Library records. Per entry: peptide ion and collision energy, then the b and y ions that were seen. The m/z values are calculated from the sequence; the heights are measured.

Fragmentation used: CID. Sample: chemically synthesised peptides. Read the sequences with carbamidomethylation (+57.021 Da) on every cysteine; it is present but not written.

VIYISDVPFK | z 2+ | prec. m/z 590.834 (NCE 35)
    m/z 213.160 (170) b2
    m/z 376.223 (180) b3
    m/z 391.234 (250) y3
    m/z 484.758 (240) y8 2+
    m/z 489.307 (150) b4
    m/z 490.302 (80) y4
    m/z 541.300 (20) y9 2+
    m/z 576.339 (140) b5
    m/z 605.329 (140) y5
    m/z 691.366 (40) b6
    m/z 692.361 (390) y6
    m/z 790.435 (190) b7
    m/z 805.445 (230) y7
    m/z 968.509 (1000) y8
    m/z 1034.556 (30) b9
    m/z 1081.593 (10) y9

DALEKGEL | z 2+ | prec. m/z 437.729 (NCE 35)
    m/z 132.102 (90) y1
    m/z 187.071 (440) b2
    m/z 300.155 (350) b3
    m/z 318.166 (30) y3
    m/z 344.697 (370) y6 2+
    m/z 372.182 (60) b7 2+
    m/z 380.216 (30) y7 2+
    m/z 429.198 (640) b4
    m/z 446.261 (140) y4
    m/z 557.293 (90) b5
    m/z 575.304 (980) y5
    m/z 614.314 (10) b6
    m/z 688.388 (1000) y6
    m/z 743.357 (480) b7

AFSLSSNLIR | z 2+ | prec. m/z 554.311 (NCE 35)
    m/z 175.119 (140) y1
    m/z 219.113 (220) b2
    m/z 288.203 (360) y2
    m/z 306.145 (180) b3
    m/z 401.287 (410) y3
    m/z 419.229 (170) b4
    m/z 445.259 (220) y8 2+
    m/z 506.261 (130) b5
    m/z 515.330 (150) y4
    m/z 518.793 (80) y9 2+
    m/z 593.293 (50) b6
    m/z 602.362 (410) y5
    m/z 689.394 (980) y6
    m/z 707.336 (30) b7
    m/z 802.478 (300) y7
    m/z 820.420 (170) b8
    m/z 889.510 (1000) y8
    m/z 933.504 (250) b9

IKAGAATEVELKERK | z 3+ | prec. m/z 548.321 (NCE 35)
    m/z 242.186 (60) b2
    m/z 303.214 (20) y2
    m/z 313.223 (20) b3
    m/z 337.221 (20) y5 2+
    m/z 432.257 (20) y3
    m/z 451.277 (40) y7 2+
    m/z 560.352 (10) y4
    m/z 601.841 (30) y10 2+
    m/z 637.359 (60) y11 2+
    m/z 665.870 (130) y12 2+
    m/z 670.875 (20) b13 2+
    m/z 673.436 (10) y5
    m/z 701.388 (1000) y13 2+
    m/z 742.409 (10) b8
    m/z 765.436 (80) y14 2+

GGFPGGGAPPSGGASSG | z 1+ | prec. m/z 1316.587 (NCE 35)
    m/z 619.268 (30) y8
    m/z 698.326 (70) b9
    m/z 716.321 (1000) y9
    m/z 787.358 (40) y10
    m/z 844.380 (20) y11
    m/z 882.410 (50) b11
    m/z 901.401 (30) y12
    m/z 939.432 (40) b12
    m/z 958.422 (10) y13
    m/z 996.453 (30) b13
    m/z 1055.475 (650) y14
    m/z 1067.490 (120) b14
    m/z 1154.522 (80) b15
    m/z 1202.544 (80) y15
    m/z 1241.555 (100) b16

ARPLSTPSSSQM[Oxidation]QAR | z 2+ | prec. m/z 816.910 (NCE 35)
    m/z 228.146 (45) b2
    m/z 374.215 (45) y3
    m/z 438.282 (91) b4
    m/z 492.759 (91) b10 2+
    m/z 504.232 (45) y9 2+
    m/z 521.250 (23) y4
    m/z 525.314 (136) b5
    m/z 556.788 (45) b11 2+
    m/z 598.272 (182) y11 2+
    m/z 626.362 (341) b6
    m/z 630.306 (68) b12 2+
    m/z 649.309 (68) y5
    m/z 654.814 (45) y12 2+
    m/z 694.335 (114) b13 2+
    m/z 703.341 (364) y13 2+
    m/z 729.854 (114) b14 2+
    m/z 736.341 (114) y6
    m/z 781.391 (136) y14 2+
    m/z 810.447 (23) b8
    m/z 823.373 (45) y7
    m/z 897.479 (114) b9
    m/z 910.405 (68) y8
    m/z 984.511 (91) b10
    m/z 1007.457 (659) y9
    m/z 1108.505 (227) y10
    m/z 1112.569 (227) b11
    m/z 1195.537 (318) y11
    m/z 1259.605 (45) b12
    m/z 1308.621 (23) y12
    m/z 1387.663 (91) b13
    m/z 1405.674 (1000) y13
    m/z 1458.701 (205) b14

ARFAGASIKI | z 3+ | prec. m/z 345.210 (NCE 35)
    m/z 132.102 (30) y1
    m/z 187.144 (10) y3 2+
    m/z 223.629 (120) b4 2+
    m/z 228.146 (30) b2
    m/z 230.660 (510) y4 2+
    m/z 252.140 (170) b5 2+
    m/z 260.197 (100) y2
    m/z 266.179 (180) y5 2+
    m/z 287.658 (1000) b6 2+
    m/z 294.689 (50) y6 2+
    m/z 330.208 (20) y7 2+
    m/z 331.174 (230) b7 2+
    m/z 373.281 (240) y3
    m/z 375.214 (170) b3
    m/z 387.716 (30) b8 2+
    m/z 403.742 (40) y8 2+
    m/z 446.251 (390) b4
    m/z 451.764 (500) b9 2+
    m/z 460.313 (800) y4
    m/z 503.272 (230) b5
    m/z 531.350 (50) y5
    m/z 574.310 (230) b6
    m/z 588.372 (50) y6
    m/z 774.426 (20) b8

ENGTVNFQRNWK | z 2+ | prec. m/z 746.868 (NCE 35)
    m/z 244.093 (30) b2
    m/z 301.114 (30) b3
    m/z 333.192 (130) y2
    m/z 402.162 (60) b4
    m/z 439.735 (20) y6 2+
    m/z 447.235 (110) y3
    m/z 496.757 (90) y7 2+
    m/z 501.230 (50) b5
    m/z 523.754 (10) b9 2+
    m/z 546.291 (160) y8 2+
    m/z 580.776 (60) b10 2+
    m/z 596.815 (90) y9 2+
    m/z 603.336 (340) y4
    m/z 615.273 (60) b6
    m/z 625.325 (660) y10 2+
    m/z 673.815 (210) b11 2+
    m/z 682.347 (1000) y11 2+
    m/z 731.395 (280) y5
    m/z 762.342 (10) b7
    m/z 878.463 (360) y6
    m/z 890.400 (20) b8
    m/z 992.506 (730) y7
    m/z 1046.501 (180) b9
    m/z 1091.574 (230) y8
    m/z 1160.544 (240) b10
    m/z 1192.622 (40) y9
    m/z 1249.644 (70) y10
    m/z 1346.624 (260) b11
    m/z 1363.687 (30) y11